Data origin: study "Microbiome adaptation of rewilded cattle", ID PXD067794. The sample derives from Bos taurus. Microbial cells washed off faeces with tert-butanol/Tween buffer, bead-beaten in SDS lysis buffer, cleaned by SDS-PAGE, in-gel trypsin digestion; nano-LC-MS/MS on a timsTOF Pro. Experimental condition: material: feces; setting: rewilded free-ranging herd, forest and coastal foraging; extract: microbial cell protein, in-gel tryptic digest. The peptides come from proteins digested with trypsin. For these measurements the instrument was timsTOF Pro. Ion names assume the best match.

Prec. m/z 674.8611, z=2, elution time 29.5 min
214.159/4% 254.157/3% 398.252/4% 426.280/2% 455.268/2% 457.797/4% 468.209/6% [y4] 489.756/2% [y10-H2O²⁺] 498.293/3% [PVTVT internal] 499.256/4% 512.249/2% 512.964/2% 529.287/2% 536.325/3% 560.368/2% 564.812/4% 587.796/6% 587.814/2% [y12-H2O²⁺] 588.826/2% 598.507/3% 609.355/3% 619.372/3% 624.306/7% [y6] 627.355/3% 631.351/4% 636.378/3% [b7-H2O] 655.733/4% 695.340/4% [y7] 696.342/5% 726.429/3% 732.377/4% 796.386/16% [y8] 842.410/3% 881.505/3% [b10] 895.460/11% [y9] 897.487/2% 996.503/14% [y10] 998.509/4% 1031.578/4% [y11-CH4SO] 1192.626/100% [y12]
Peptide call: GVPVTVTAGVSM(ox)SK [99%]
Molecular formula: C57H101N15O20S | Mass error: +0.6 ppm | Share of listed intensity explained: 68% | Bonds covered: 7 of 13 | Source protein: Complement C8 alpha chain (C8A, F1MX87)